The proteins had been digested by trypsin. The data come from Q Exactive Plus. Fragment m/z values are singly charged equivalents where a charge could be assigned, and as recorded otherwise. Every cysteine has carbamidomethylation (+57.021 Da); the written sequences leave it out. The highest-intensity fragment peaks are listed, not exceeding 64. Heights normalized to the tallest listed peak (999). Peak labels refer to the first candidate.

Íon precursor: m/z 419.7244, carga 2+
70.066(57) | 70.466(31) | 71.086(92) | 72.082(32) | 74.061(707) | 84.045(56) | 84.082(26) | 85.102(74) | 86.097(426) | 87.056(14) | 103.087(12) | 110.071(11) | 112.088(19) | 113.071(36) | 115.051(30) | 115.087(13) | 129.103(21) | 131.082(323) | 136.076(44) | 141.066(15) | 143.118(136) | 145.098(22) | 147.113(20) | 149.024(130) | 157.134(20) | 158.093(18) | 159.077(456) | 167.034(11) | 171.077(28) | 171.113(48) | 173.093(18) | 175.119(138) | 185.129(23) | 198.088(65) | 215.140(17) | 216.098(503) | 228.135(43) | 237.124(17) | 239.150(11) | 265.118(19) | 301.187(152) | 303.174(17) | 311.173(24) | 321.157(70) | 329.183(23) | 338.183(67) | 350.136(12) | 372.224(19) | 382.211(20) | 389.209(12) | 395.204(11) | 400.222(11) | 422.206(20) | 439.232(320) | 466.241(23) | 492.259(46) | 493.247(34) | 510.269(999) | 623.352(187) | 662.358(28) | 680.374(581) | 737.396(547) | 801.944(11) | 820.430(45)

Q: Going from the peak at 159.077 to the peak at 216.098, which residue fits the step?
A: The step is 57.021; glycine (G) has residue mass 57.021 and matches it.

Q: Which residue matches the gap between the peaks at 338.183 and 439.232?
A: The two peaks differ by 101.049; this matches threonine (T), residue mass 101.048.

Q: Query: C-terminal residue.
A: R = arginine.

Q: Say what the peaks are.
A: 175.119 (y1); 338.183 (y2); 439.232 (y3); 510.269 (y4); 623.352 (y5); 680.374 (y6); 737.396 (y7); 159.077 (b2); 216.098 (b3); 329.183 (b4); 400.222 (b5); 158.093 (y1-17); 321.157 (y2-17); 422.206 (y3-17); 492.259 (y4-18); 493.247 (y4-17); 303.174 (y5-18^2); 662.358 (y6-18); 141.066 (b2-18); 198.088 (b3-18); 311.173 (b4-18); 382.211 (b5-18); 74.061 (a1); 131.082 (a2); 301.187 (a4); 372.224 (a5); 87.056 (internal GG-28); 115.051 (internal GG); 143.118 (internal GL-28); 145.098 (internal AT-28); 157.134 (internal LA-28); 171.113 (internal GL); 173.093 (internal AT); 185.129 (internal LA); 228.135 (internal GGL); 237.124 (internal TY-28); 265.118 (internal TY); 86.097 (imm. L/I); 112.088 (imm. R-17); 136.076 (imm. Y)

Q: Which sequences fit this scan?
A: TGGLATYR
Chance of being right: 98%
Other possibilities: nothing close

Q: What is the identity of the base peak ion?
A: The peak at m/z 510.269 belongs to y4, i.e. the last 4 residues (ATYR), charge 1+.

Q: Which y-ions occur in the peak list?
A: y1, y2, y3, y4, y5, y6 and y7.